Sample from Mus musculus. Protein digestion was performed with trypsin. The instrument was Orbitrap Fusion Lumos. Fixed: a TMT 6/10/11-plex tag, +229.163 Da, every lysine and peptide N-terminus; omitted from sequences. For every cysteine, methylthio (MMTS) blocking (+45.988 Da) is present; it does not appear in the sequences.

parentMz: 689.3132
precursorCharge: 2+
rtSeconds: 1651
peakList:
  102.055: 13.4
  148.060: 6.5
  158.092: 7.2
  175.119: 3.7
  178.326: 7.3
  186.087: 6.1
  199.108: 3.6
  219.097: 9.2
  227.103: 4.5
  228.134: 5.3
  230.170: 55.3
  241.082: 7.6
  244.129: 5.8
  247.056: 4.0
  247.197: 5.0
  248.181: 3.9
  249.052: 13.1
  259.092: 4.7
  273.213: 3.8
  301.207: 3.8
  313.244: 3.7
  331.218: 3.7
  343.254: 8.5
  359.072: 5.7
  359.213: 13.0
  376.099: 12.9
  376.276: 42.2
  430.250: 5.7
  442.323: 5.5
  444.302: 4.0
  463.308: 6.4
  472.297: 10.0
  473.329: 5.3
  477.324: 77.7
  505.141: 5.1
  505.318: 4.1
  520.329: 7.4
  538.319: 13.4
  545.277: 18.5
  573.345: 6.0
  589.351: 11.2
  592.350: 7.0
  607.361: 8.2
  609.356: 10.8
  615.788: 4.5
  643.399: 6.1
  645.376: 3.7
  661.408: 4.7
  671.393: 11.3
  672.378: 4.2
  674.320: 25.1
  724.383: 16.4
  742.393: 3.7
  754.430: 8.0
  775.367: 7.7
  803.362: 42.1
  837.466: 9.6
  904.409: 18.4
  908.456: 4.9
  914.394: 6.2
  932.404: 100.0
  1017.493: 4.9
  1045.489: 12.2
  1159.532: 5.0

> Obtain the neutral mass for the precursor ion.
1376.612 Da, from (m/z − 1.00728) × 2.

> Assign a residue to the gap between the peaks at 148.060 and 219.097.
The observed gap, 71.037, agrees with the residue mass of alanine (A), 71.037.

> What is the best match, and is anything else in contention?
AEDEEEINAE, almost certain

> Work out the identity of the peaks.
102.055 -> E immonium, 148.060 -> y1, 219.097 -> y2, 230.170 -> tag ion, 273.213 -> a1, 301.207 -> b1, 430.250 -> b2, 545.277 -> b3, 674.320 -> b4, 775.367 -> a5, 803.362 -> b5, 904.409 -> a6, 914.394 -> b6-H2O, 932.404 -> b6, 1017.493 -> a7, 1045.489 -> b7, 1159.532 -> b8

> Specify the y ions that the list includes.
y1 and y2.